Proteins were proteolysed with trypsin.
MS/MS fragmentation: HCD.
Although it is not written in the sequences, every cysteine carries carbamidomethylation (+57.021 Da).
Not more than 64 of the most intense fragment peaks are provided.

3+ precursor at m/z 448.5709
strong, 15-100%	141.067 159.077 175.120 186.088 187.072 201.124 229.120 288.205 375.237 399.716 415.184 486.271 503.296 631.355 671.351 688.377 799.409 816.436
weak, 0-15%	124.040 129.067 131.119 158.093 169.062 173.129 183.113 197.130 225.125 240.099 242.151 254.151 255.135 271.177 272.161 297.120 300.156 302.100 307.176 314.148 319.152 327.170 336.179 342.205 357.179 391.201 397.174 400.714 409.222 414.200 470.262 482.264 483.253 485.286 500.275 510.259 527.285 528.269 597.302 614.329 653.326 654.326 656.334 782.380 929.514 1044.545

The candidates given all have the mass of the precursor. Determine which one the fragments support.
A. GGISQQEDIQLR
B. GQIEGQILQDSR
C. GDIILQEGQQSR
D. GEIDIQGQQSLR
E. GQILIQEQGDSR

Best fit: D
The number of matched b and y ions is 2 for A, 2 for B, 1 for C, 14 for D and 2 for E.

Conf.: firm
Labelled peaks:
m/z 158.093: y1-NH3
m/z 159.077: a2
m/z 169.062: b2-H2O
m/z 173.129: int(SL-CO)
m/z 175.120: y1
m/z 183.113: int(SL-H2O)
m/z 186.088: int(QG)
m/z 187.072: b2
m/z 201.124: int(SL)
m/z 229.120: int(ID)
m/z 242.151: int(IQ)
m/z 271.177: y2-NH3
m/z 272.161: a3
m/z 288.205: y2
m/z 300.156: b3
m/z 307.176: y5-H2O(2+)
m/z 314.148: int(QGQ)
m/z 336.179: y6-NH3(2+)
m/z 342.205: int(IDI)
m/z 357.179: int(DIQ)
m/z 375.237: y3
m/z 397.174: b4-H2O
m/z 399.716: y7-H2O(2+)
m/z 414.200: int(DIQG)
m/z 415.184: b4
m/z 470.262: int(IDIQ)
m/z 485.286: y4-H2O
m/z 486.271: y4-NH3
m/z 500.275: a5
m/z 503.296: y4
m/z 510.259: b5-H2O
m/z 528.269: b5
m/z 614.329: y5-NH3
m/z 631.355: y5
m/z 656.334: b6
m/z 671.351: y6-NH3
m/z 688.377: y6
m/z 799.409: y7-NH3
m/z 816.436: y7
m/z 929.514: y8
m/z 1044.545: y9